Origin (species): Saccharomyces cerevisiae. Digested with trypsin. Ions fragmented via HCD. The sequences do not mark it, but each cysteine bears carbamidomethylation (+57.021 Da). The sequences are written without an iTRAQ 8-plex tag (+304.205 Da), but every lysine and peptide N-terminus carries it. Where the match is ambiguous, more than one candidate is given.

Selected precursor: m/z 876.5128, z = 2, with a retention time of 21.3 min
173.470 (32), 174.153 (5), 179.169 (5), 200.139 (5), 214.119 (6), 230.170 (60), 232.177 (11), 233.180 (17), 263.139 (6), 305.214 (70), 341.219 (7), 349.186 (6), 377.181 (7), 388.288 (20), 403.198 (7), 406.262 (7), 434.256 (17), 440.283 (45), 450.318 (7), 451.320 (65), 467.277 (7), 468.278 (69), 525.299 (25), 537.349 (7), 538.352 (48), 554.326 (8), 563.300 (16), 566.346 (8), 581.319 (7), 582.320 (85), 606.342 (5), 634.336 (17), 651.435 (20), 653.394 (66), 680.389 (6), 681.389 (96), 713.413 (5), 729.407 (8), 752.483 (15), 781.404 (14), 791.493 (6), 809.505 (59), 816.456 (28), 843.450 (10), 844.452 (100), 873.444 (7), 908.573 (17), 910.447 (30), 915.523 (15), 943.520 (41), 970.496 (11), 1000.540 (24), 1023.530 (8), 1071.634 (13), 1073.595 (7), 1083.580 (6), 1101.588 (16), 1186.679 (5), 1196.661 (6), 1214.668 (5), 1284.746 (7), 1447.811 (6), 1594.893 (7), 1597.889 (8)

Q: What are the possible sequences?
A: YGGVYVGTLSK (99%)

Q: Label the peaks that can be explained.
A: {"y1+": 451.32, "y2+": 538.35, "y3+": 651.44, "y4+": 752.48, "y5+": 809.51, "y6+": 908.57, "y7+": 1071.63, "y10+": 1284.75, "b1+": 468.28, "b2+": 525.30, "b3+": 582.32, "b4+": 681.39, "b5+": 844.45, "b6+": 943.52, "b7+": 1000.54, "b8+": 1101.59, "b9+": 1214.67, "y5-H2O+": 791.49, "b8-H2O+": 1083.58, "b9-H2O+": 1196.66, "a1+": 440.28, "a3+": 554.33, "a4+": 653.39, "a5+": 816.46, "a6+": 915.52, "a8+": 1073.60, "a9+": 1186.68, "internal GGV": 214.12, "internal VY": 263.14, "internal GGVY": 377.18, "tag ion": 305.21}

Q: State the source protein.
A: Pyruvate decarboxylase isozyme 3 (PDC6, P26263), residues 259 to 269 (shared; other genes: 1).

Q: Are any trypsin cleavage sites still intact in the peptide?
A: No site was missed.

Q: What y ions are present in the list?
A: y1, y2, y3, y4, y5, y6, y7 and y10.

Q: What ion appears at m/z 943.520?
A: m/z 943.520, ion b6+, the first 6 residues (YGGVYV), charge 1+.